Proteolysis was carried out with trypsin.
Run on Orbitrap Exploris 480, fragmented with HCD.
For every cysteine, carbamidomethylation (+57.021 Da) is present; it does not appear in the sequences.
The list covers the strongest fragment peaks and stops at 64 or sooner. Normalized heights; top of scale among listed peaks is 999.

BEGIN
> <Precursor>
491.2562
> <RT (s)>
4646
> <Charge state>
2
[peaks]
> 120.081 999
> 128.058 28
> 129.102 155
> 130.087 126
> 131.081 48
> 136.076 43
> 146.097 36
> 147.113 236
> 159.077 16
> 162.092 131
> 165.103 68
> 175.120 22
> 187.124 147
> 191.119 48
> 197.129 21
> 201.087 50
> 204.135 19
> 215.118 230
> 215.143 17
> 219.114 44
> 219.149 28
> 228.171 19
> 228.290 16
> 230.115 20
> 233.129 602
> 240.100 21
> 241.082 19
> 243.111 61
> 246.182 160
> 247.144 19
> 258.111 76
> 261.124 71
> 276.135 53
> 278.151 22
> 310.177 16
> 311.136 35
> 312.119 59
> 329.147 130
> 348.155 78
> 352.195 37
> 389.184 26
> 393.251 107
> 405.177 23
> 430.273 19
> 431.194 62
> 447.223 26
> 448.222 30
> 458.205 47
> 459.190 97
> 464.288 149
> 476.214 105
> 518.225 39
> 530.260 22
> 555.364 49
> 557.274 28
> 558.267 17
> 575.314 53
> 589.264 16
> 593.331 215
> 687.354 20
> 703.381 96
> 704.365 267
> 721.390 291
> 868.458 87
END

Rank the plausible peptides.
[Acetyl]-AFQEAFVK (probable, 85%)

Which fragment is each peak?
y1+ at 147.113, y2+ at 246.182, y3+ at 393.251, y4+ at 464.288, y5+ at 593.331, y6+ at 721.390, y7+ at 868.458, b2+ at 261.124, b3+ at 389.184, b4+ at 518.225, b5+ at 589.264, y1-H2O+ at 129.102, y1-NH3+ at 130.087, y2-H2O+ at 228.171, y6-H2O+ at 703.381, y6-NH3+ at 704.365, y6-H2O++ at 352.195, b2-H2O+ at 243.111, a2+ at 233.129, int(AF-CO) at 191.119, int(EA) at 201.087, int(AF) at 219.114, int(FV-CO) at 219.149, int(QE-CO) at 230.115, int(QE-H2O) at 240.100, int(FV) at 247.144, int(QE) at 258.111, int(FQ) at 276.135, int(QEA-H2O) at 311.136, int(QEA) at 329.147, int(EAF) at 348.155, int(FQE) at 405.177, int(EAFV) at 447.223, int(FQEA) at 476.214, immonium F at 120.081

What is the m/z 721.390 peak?
The ion y6+ gives the peak at m/z 721.390; it corresponds to the last 6 residues (QEAFVK), charge 1+.